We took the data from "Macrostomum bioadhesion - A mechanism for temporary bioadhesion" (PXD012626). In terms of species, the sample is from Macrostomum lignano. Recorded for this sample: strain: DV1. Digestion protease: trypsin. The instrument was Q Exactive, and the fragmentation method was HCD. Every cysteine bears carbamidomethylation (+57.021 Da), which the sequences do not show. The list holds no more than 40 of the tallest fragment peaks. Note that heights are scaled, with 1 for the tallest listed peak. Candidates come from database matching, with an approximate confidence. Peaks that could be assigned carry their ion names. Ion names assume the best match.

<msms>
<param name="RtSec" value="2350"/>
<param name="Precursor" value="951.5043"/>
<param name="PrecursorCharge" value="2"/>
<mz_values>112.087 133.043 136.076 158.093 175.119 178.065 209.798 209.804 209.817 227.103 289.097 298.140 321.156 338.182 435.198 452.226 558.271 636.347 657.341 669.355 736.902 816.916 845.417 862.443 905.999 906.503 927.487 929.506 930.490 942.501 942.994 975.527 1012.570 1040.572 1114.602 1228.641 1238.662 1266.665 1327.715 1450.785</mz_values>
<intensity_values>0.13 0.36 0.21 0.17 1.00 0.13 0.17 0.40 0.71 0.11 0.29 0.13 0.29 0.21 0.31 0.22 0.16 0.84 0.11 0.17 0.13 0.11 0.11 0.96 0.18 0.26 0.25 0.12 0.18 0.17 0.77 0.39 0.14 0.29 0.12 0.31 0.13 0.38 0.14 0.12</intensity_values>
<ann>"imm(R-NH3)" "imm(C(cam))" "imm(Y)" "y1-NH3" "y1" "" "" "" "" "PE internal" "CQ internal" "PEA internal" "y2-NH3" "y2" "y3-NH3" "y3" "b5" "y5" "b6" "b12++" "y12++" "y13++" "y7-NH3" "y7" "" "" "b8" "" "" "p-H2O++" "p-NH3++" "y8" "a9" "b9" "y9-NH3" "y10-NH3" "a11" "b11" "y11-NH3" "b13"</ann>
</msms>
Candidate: VGLCQVNRLPEALNYR
Posterior probability: 0.99
PTMs: only the fixed ones
Chemical formula: C82H136N26O24S
Mass error: -0.1 ppm
Share of listed intensity explained: 81%
Measured neutral mass: 1900.994 Da
Order taken from the database: V1-L3, N7-R8, P10-E11